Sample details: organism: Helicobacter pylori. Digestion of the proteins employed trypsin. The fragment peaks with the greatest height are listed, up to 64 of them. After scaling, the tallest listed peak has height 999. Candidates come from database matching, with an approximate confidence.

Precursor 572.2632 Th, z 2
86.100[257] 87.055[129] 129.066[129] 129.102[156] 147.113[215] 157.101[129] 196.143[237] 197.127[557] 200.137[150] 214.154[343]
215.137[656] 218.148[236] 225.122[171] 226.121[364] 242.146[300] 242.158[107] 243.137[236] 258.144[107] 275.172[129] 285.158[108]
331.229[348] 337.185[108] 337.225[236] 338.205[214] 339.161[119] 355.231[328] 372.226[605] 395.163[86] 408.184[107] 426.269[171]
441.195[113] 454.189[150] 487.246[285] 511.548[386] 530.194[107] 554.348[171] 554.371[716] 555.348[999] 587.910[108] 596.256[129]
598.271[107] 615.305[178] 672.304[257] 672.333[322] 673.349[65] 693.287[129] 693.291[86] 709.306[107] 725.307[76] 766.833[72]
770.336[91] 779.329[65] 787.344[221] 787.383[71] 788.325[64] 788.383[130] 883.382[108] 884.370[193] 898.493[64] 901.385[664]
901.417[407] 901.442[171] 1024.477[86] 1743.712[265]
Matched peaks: 147.113 = y1 +K, 275.172 = y2 +Q, 372.226 = y3 +P, 487.246 = y4 +D, 615.305 = y5 +Q, 672.333 = y6 +G, 787.344 = y7 +D, 901.417 = y8 +N, 243.137 = b2 +EI, 129.102 = y1-H2O, 258.144 = y2-NH3, 770.336 = y7-NH3, 883.382 = y8-H2O, 884.370 = y8-NH3, 225.122 = b2-H2O, 339.161 = b3-H2O, 454.189 = b4-H2O, 215.137 = a2, 87.055 = imm(N)
Sequences that fit:
* EINDGQDPQK	confident
Mods: none
Chemical formula: C46H74N14O20
Calculated monoisotopic mass: 1142.5204 Da
Share of listed intensity explained: 32%
Cleavages seen: 8 of 9
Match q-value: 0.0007
Precursor neutral mass: 1142.512 Da
Residues whose order the peaks leave open: E1-I2